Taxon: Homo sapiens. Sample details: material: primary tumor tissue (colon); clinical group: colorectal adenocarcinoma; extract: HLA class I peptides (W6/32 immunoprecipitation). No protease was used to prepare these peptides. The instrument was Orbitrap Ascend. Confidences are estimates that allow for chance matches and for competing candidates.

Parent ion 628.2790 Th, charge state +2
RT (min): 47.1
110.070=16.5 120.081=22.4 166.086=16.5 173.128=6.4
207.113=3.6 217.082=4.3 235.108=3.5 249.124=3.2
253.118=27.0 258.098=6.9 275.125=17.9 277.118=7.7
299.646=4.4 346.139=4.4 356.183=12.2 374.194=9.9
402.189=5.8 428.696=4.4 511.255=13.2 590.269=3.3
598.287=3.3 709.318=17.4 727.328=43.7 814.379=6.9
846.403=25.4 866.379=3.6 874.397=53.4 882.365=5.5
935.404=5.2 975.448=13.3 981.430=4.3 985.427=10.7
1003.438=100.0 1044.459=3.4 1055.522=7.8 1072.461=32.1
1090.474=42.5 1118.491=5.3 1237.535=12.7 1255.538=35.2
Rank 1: HHVHSEFESF [99%]
Modifications: none | Formula: C57H74N16O17 | Error: +1.3 ppm | Bonds covered: 9 of 9 | Stretches of unproven order: none
Labelled peaks: 110.07 imm(H); 120.08 imm(F); 166.09 y1; 217.08 SE internal; 235.11 y2-H2O; 249.12 EF-CO internal; 253.12 y2; 275.13 b2; 277.12 EF internal; 299.65 b5 2+; 356.18 b3-H2O; 374.19 b3; 428.70 b7-H2O 2+; 511.26 b4; 598.29 b5; 709.32 b6-H2O; 727.33 b6; 846.40 a7; 874.40 b7; 882.37 y7; 975.45 a8; 981.43 y8; 985.43 b8-H2O; 1003.44 b8; 1072.46 b9-H2O; 1090.47 b9; 1118.49 y9